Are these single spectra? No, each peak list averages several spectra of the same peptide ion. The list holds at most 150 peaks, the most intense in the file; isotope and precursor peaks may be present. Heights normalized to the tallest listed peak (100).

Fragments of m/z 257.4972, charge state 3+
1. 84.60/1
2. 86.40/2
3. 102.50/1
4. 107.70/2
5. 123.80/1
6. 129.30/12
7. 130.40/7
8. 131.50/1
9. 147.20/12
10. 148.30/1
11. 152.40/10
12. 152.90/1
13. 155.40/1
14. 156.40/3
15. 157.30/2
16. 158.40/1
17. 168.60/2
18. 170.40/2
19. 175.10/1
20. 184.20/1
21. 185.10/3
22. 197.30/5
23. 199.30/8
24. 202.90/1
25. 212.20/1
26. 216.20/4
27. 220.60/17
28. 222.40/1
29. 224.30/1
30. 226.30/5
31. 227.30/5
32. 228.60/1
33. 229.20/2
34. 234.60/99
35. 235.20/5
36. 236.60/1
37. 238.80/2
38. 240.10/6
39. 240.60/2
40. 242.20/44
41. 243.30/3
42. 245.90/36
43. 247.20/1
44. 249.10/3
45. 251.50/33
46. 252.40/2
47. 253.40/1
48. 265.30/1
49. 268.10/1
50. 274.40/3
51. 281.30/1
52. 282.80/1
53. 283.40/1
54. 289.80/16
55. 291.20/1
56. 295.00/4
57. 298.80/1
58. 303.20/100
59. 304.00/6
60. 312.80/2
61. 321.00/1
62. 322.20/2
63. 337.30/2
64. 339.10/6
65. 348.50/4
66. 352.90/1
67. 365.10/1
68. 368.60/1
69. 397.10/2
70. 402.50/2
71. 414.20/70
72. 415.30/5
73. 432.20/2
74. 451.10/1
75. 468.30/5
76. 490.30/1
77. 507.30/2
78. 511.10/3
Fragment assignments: y1+ +K (147.20); y3+ +GV (303.20); y3++ (152.40); y4+ +E (432.20); b2+ +KL (242.20); b4+ +PE (468.30); b4++ (234.60); y2-NH3+ (229.20); precursor-H2O+++ (251.50)
Putative peptide: KLPEGVK - 95%
Elemental formula: C35H63N9O10
Protein match: Thiol:disulfide interchange protein DsbA (dsbA, P0AEG4)
Residues: 68-74
Taxon: Escherichia coli
Order not shown by the fragments: K1-L2, G5-V6

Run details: Species: Escherichia coli. Note that fragmentation was by CID. Fragments were measured at unit resolution, so match them within 0.5 m/z.